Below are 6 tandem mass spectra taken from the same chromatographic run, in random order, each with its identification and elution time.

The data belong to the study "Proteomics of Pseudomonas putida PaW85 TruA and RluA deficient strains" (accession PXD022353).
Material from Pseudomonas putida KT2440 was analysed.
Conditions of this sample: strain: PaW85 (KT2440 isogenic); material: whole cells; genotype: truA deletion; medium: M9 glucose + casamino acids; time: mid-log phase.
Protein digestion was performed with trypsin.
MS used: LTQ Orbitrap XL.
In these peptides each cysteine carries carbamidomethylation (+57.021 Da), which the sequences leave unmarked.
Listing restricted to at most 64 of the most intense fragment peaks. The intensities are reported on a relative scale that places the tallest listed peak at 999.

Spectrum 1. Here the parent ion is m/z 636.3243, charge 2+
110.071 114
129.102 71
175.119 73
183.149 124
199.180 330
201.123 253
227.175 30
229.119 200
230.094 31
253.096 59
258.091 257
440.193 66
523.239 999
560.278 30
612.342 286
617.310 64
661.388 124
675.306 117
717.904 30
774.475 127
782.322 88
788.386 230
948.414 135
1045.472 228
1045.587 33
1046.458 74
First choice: IIPCLDVDNGR
Match confidence: 0.99
Alternative assignments: nothing close
Assignments:
* 175.119 = y1
* 199.180 = a2
* 201.123 = int(LD-CO)
* 227.175 = b2
* 229.119 = int(LD)
* 230.094 = int(PC-CO)
* 258.091 = int(PC)
* 523.239 = y9²⁺
* 560.278 = y5
* 675.306 = y6
* 788.386 = y7
* 948.414 = y8
* 1045.472 = y9
Retention time: 123.1 min

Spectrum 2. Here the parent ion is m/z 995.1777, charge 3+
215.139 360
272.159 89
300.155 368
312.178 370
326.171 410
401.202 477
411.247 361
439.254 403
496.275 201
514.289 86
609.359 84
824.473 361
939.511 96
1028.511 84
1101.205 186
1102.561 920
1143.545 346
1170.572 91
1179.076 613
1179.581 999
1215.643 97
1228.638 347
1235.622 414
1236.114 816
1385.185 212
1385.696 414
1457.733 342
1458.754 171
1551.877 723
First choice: TLGELLADDAGQQTLNQIYDSLNVVHR
Match confidence: 0.99
Alternative assignments: nothing close
Assignments:
* 215.139 = b2
* 272.159 = b3
* 300.155 = int(LGE)
* 312.178 = y2
* 401.202 = b4
* 411.247 = y3
* 496.275 = b5-H2O
* 514.289 = b5
* 609.359 = b6-H2O
* 824.473 = y7
* 939.511 = y8
* 1102.561 = y9
* 1143.545 = y20²⁺
* 1170.572 = y21-NH3²⁺
* 1179.076 = y21²⁺
* 1179.581 = y21²⁺ iso1
* 1215.643 = y10
* 1235.622 = y22²⁺
* 1236.114 = y22²⁺ iso1
* 1385.185 = y25²⁺
* 1385.696 = y25²⁺ iso1
* 1457.733 = y12
Retention time: 252.1 min

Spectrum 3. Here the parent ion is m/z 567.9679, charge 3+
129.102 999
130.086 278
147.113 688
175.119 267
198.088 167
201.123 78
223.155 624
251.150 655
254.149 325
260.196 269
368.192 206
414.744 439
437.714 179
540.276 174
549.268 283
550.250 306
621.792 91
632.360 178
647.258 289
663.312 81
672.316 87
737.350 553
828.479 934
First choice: HINDSLGHPVGDTVLK
Match confidence: 0.99
Alternative assignments: nothing close
Assignments:
* 129.102 = y1-H2O
* 130.086 = y1-NH3
* 147.113 = y1
* 201.123 = int(SL)
* 223.155 = a2
* 251.150 = b2
* 254.149 = int(PVG)
* 260.196 = y2
* 414.744 = y8²⁺
* 437.714 = b8²⁺
* 621.792 = b12²⁺
* 632.360 = y6
* 663.312 = b6-NH3
* 672.316 = b13²⁺
* 737.350 = b7
* 828.479 = y8
Retention time: 88.4 min

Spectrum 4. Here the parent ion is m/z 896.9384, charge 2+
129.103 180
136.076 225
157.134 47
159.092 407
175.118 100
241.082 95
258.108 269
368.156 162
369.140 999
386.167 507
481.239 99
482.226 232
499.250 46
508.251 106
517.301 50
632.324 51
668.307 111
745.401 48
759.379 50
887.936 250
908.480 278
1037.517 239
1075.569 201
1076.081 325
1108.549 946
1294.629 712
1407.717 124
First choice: QEQLWAEYLDELQK
Match confidence: 0.99
Alternative assignments: nothing close
Assignments:
* 129.103 = y1-H2O
* 136.076 = Y immonium
* 159.092 = W immonium
* 241.082 = b2-NH3
* 258.108 = b2
* 368.156 = b3-H2O
* 369.140 = b3-NH3
* 386.167 = b3
* 481.239 = b4-H2O
* 482.226 = b4-NH3
* 499.250 = b4
* 517.301 = y4
* 632.324 = y5
* 668.307 = b5-NH3
* 745.401 = y6
* 759.379 = y12-H2O²⁺
* 887.936 = precursor-H2O²⁺
* 908.480 = y7
* 1037.517 = y8
* 1108.549 = y9
* 1294.629 = y10
* 1407.717 = y11
Retention time: 222.9 min

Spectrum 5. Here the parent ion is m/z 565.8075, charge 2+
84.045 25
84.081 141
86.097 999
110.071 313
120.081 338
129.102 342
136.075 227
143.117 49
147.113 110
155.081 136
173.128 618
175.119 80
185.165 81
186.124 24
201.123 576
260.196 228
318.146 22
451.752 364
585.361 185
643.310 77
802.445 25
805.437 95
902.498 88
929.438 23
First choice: DLPGYPLDLK
Match confidence: 0.99
Alternative assignments: nothing close
Assignments:
* 84.081 = K-NH3 immonium
* 86.097 = L/I immonium
* 129.102 = y1-H2O
* 136.075 = Y immonium
* 147.113 = y1
* 155.081 = int(PG)
* 201.123 = a2
* 260.196 = y2
* 318.146 = int(PGY)
* 451.752 = y8²⁺
* 585.361 = y5
* 643.310 = b6
* 805.437 = y7
* 902.498 = y8
Retention time: 159.2 min

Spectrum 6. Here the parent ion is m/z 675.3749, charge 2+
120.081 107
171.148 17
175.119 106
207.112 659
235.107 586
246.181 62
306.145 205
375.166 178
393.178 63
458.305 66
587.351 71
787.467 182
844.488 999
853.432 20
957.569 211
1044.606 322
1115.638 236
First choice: SFASLGLSEALVR
Match confidence: 0.99
Alternative assignments: nothing close
Assignments:
* 120.081 = F immonium
* 175.119 = y1
* 207.112 = a2
* 235.107 = b2
* 306.145 = b3
* 375.166 = b4-H2O
* 393.178 = b4
* 458.305 = y4
* 587.351 = y5
* 787.467 = y7
* 844.488 = y8
* 957.569 = y9
* 1044.606 = y10
* 1115.638 = y11
Retention time: 184.0 min